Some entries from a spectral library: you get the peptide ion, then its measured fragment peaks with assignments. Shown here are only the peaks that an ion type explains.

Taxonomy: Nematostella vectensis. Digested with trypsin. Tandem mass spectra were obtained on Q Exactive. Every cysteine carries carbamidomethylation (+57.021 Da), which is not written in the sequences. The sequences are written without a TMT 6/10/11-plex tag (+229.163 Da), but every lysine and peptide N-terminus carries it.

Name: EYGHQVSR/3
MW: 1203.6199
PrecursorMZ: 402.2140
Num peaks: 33
101.071 8 immonium Q
102.055 2 immonium E
110.071 100 immonium H
112.087 4 immonium R-NH3
136.075 9 immonium Y
158.092 6 y1-NH3
167.092 3 int(GH-CO)
175.118 17 y1
187.107 1 int(VS)
195.087 2 int(GH)
230.169 9 intact tag
245.123 8 y2-NH3
262.150 10 y2
266.123 1 int(HQ)
331.216 6 a1
342.181 1 y6++
343.207 2 y3-H2O
359.211 15 b1
361.218 18 y3
471.266 10 y4-H2O
489.276 24 y4
494.279 5 a2
522.274 17 b2
551.300 4 a3
579.295 46 b3
626.334 7 y5
666.329 2 y6-NH3
683.356 2 y6
688.359 25 a4
716.353 10 b4
829.392 1 y7-NH3
844.411 4 b5
846.418 2 y7
Estimated confidence: confident

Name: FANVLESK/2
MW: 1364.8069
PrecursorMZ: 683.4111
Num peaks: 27
102.055 2 immonium E
120.081 9 immonium F
230.169 100 intact tag
285.155 2 int(ANV)
349.242 16 a1
376.274 21 y1
377.237 30 b1
420.279 7 a2
463.306 35 y2
534.322 4 a3
574.339 3 y3-H2O
592.348 21 y3
633.390 13 a4
661.384 31 b4
674.404 8 prec-H2O++
674.895 18 prec-NH3++
705.431 29 y4
774.468 17 b5
804.499 10 y5
875.517 3 a6
901.516 2 y6-NH3
903.510 20 b6
918.542 14 y6
962.549 1 a7
972.540 1 b7-H2O
989.578 20 y7
990.537 7 b7
Estimated confidence: confident